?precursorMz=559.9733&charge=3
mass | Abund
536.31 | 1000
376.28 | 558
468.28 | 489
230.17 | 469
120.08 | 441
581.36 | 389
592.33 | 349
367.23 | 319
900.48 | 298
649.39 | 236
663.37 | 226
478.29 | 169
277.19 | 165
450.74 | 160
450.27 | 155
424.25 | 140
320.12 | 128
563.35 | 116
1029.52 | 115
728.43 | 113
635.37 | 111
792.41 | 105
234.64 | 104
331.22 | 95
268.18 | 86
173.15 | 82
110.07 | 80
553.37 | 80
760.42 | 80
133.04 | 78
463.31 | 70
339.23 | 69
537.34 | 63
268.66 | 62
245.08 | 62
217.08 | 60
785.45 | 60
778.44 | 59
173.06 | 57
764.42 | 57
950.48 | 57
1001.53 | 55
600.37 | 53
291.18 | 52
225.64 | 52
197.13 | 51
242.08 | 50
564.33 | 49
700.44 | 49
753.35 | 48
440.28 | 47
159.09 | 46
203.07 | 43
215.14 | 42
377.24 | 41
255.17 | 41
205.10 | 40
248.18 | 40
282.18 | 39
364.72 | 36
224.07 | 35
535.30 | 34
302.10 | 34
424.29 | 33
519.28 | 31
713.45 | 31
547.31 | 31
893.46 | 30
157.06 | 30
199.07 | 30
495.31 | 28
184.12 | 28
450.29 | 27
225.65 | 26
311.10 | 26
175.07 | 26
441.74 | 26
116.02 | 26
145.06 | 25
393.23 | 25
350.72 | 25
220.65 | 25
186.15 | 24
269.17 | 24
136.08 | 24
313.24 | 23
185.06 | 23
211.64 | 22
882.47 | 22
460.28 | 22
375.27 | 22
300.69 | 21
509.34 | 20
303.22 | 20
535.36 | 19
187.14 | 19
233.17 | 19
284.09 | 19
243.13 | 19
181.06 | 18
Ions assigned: {"376.28": "y1", "536.31": "y2", "268.66": "y2^2", "331.22": "b1", "478.29": "b2", "519.28": "y2-NH3", "460.28": "b2-H2O", "303.22": "a1", "450.29": "a2", "120.08": "imm(F)", "133.04": "imm(C(cam))", "230.17": "intact tag"}
Call: [TMT6plex]-TFIPPDGNAC[Carbamidomethyl]K[TMT6plex] - secure
Mods: a TMT 6/10/11-plex tag on the N-terminus, carbamidomethylation on C10 and a TMT 6/10/11-plex tag on K11
Formula: C69[13C]8H122N16[15N]2O21S
Calculated mass: 1676.8962 Da
Precursor mass error: +1.1 ppm
Share of listed intensity explained: 31%
Bond coverage: 4 of 10
Precursor neutral mass: 1676.898 Da
Order not fixed by the main ion series: I3-A9

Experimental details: The analysed material came from Mus musculus. Sample details: strain: C57BL/6J; material: pancreatic islets.